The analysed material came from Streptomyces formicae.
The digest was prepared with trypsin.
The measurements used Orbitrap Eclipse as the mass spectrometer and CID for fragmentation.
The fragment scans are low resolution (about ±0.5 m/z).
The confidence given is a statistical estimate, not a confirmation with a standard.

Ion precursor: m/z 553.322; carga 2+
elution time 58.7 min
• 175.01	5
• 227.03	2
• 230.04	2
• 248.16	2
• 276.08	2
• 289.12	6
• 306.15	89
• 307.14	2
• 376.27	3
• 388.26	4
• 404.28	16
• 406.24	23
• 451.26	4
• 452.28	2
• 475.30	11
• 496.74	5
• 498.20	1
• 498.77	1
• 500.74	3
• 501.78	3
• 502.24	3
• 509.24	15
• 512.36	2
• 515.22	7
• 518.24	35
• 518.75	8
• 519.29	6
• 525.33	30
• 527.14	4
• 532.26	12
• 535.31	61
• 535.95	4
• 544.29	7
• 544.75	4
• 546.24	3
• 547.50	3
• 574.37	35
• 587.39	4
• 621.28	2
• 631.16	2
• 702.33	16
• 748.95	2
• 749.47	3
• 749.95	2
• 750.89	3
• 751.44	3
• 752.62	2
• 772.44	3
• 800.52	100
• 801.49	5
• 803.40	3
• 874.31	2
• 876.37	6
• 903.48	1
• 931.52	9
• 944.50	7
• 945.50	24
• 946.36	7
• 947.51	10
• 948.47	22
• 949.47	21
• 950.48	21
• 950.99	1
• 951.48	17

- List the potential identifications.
  - [TMTpro]-VAVPEMR	95%

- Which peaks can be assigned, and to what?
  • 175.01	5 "y1"
• 227.03	2 "unknown"
• 230.04	2 "unknown"
• 248.16	2 "unknown"
• 276.08	2 "unknown"
• 289.12	6 "y2-NH3"
• 306.15	89 "y2"
• 307.14	2 "unknown"
• 376.27	3 "a1"
• 388.26	4 "unknown"
• 404.28	16 "b1"
• 406.24	23 "unknown"
• 451.26	4 "unknown"
• 452.28	2 "unknown"
• 475.30	11 "b2"
• 496.74	5 "unknown"
• 498.20	1 "unknown"
• 498.77	1 "unknown"
• 500.74	3 "unknown"
• 501.78	3 "unknown"
• 502.24	3 "unknown"
• 509.24	15 "unknown"
• 512.36	2 "unknown"
• 515.22	7 "y4-NH3"
• 518.24	35 "unknown"
• 518.75	8 "unknown"
• 519.29	6 "unknown"
• 525.33	30 "unknown"
• 527.14	4 "unknown"
• 532.26	12 "y4"
• 535.31	61 "unknown"
• 535.95	4 "unknown"
• 544.29	7 "precursor-H2O²⁺"
• 544.75	4 "unknown"
• 546.24	3 "unknown"
• 547.50	3 "unknown"
• 574.37	35 "b3"
• 587.39	4 "unknown"
• 621.28	2 "unknown"
• 631.16	2 "unknown"
• 702.33	16 "y6"
• 748.95	2 "unknown"
• 749.47	3 "unknown"
• 749.95	2 "unknown"
• 750.89	3 "unknown"
• 751.44	3 "unknown"
• 752.62	2 "unknown"
• 772.44	3 "a5"
• 800.52	100 "b5"
• 801.49	5 "b5 13C"
• 803.40	3 "unknown"
• 874.31	2 "unknown"
• 876.37	6 "unknown"
• 903.48	1 "unknown"
• 931.52	9 "b6"
• 944.50	7 "unknown"
• 945.50	24 "unknown"
• 946.36	7 "unknown"
• 947.51	10 "unknown"
• 948.47	22 "unknown"
• 949.47	21 "unknown"
• 950.48	21 "unknown"
• 950.99	1 "unknown"
• 951.48	17 "unknown"